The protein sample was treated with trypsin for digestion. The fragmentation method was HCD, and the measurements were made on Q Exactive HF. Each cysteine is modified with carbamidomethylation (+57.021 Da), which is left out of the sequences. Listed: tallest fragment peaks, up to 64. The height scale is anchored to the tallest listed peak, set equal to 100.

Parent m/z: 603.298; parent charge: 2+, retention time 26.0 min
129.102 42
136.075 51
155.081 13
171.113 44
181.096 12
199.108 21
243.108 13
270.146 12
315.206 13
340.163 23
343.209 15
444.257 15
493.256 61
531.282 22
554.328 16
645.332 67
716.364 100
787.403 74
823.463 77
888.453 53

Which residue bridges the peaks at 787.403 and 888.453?
Difference 101.050, in line with threonine (T) (residue mass 101.048).

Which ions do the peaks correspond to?
716.364 y(7), 787.403 y(8), 645.332 y(6), 493.256 y(10)++, 888.453 y(9), 136.075 immonium Y, 171.113 int(PT-CO), 531.282 y(5), 199.108 int(PT), 343.209 y(3), 444.257 y(4), 155.081 int(GP), 181.096 int(PT-H2O), 270.146 int(PTA)

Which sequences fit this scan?
YGPTAANSTPAR, probability 99%